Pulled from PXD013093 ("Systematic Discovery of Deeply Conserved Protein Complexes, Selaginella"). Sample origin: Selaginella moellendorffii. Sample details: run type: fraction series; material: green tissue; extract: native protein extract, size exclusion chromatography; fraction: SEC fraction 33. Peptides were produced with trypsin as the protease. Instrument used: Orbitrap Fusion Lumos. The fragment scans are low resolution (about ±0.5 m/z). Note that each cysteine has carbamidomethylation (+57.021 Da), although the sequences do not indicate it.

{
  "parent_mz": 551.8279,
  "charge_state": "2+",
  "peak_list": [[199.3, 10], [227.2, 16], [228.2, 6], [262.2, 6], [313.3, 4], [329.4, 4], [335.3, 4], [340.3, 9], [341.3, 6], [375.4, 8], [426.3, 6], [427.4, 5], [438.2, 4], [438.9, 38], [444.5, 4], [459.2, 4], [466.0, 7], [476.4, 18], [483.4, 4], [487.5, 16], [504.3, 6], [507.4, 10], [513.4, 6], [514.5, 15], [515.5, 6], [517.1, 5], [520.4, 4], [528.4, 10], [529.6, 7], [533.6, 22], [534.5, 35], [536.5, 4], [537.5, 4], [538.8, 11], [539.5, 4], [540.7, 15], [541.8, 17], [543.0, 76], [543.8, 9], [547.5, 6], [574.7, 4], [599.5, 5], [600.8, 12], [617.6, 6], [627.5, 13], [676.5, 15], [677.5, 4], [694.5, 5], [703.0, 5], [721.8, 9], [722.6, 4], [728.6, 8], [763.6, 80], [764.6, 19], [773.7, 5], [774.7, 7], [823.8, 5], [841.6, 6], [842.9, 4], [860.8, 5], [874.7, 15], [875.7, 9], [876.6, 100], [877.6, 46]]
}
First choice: LIISEATLSR
ID confidence: confident, 99%
Competing matches: -
Mods: none
Formula: C48H87N13O16
Calculated mass: 1101.6394 Da
Observed mass: 1101.641 Da
Order not fixed by the main ion series: S9-R10
Peak annotations: 199.3 = a2, 227.2 = b2, 262.2 = y2, 340.3 = b3, 375.4 = y3, 438.9 = y8(2+), 476.4 = y4, 543.0 = prec-18(2+), 547.5 = y5, 599.5 = a6, 627.5 = b6, 676.5 = y6, 677.5 = y6 isotope, 728.6 = b7, 763.6 = y7, 764.6 = y7 isotope, 841.6 = b8, 876.6 = y8, 877.6 = y8 isotope